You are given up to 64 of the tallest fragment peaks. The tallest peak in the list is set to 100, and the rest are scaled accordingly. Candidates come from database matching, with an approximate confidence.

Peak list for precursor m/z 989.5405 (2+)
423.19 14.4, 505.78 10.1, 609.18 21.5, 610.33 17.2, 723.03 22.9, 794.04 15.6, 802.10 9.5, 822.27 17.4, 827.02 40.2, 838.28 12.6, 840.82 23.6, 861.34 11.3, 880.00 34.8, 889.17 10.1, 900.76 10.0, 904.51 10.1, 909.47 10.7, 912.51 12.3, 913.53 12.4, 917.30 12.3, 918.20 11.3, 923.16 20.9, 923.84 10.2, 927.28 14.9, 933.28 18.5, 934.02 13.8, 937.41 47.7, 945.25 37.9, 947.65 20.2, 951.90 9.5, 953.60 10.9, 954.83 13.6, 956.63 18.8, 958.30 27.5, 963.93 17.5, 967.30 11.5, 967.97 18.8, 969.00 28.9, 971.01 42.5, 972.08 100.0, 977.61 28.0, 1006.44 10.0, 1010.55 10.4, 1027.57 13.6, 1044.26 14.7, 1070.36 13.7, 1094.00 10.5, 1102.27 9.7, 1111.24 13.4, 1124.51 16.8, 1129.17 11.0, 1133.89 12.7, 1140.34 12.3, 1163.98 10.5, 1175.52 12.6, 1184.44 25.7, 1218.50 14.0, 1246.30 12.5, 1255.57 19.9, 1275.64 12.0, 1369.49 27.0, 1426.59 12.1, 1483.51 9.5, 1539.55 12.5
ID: VLIIGGGIANFTNVADTFR, probability 99%
Mods: none | Elemental formula: C90H144N24O26 | Calculated monoisotopic mass: 1977.0684 Da | Precursor error: -1.0 ppm | Bonds covered: 9 of 18 | Measured neutral mass: 1977.066 Da
Labelled peaks: 423.19 -> y3, 609.18 -> y5, 822.27 -> y7, 827.02 -> y16++, 923.16 -> y8, 1070.36 -> y9, 1184.44 -> y10, 1255.57 -> y11, 1369.49 -> b14, 1539.55 -> y15

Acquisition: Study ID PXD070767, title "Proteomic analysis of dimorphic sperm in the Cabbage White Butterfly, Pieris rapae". The sample was prepared from Pieris rapae rapae. Digestion of the proteins employed trypsin. The mass spectrometer used was Orbitrap Fusion Lumos, with CID as the fragmentation method. The fragment scans are low resolution (about ±0.5 m/z).